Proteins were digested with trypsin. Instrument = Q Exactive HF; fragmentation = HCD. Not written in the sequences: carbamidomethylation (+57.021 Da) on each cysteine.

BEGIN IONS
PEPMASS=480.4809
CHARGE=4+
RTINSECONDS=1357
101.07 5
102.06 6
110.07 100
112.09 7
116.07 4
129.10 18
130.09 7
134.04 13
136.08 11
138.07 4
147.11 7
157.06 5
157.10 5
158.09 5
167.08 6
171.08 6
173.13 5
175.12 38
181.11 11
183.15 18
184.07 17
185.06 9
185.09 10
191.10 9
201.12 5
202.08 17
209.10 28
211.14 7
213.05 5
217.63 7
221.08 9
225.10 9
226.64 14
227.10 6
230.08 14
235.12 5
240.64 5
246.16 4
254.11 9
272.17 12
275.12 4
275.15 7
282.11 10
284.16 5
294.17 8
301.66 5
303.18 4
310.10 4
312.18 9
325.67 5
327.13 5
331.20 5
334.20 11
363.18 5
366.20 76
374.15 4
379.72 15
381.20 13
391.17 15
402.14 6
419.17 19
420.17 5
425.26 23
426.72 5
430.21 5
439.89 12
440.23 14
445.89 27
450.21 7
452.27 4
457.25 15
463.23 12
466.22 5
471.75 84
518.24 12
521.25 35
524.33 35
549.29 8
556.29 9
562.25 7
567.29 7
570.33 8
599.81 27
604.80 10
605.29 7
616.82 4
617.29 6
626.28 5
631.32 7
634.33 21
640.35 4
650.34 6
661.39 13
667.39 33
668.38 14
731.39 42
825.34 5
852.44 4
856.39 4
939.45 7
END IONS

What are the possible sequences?
  RHSVSTPSLEASHHATSD | 99%

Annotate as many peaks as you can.
102.06: imm. E, 110.07: imm. H, 112.09: imm. R-NH3, 134.04: y1, 191.10: b3++, 221.08: y2, 240.64: b4++, 275.15: b5-H2O++, 284.16: b5++, 294.17: b2, 325.67: b6-H2O++, 363.18: b3-H2O, 381.20: b3, 426.72: b8++, 463.23: b4-NH3, 549.29: b5-H2O, 567.29: b5, 617.29: y12-H2O++, 626.28: y12++, 650.34: b6-H2O, 825.34: y8, 852.44: b8

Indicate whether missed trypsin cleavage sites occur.
1; cleavage was missed after R1.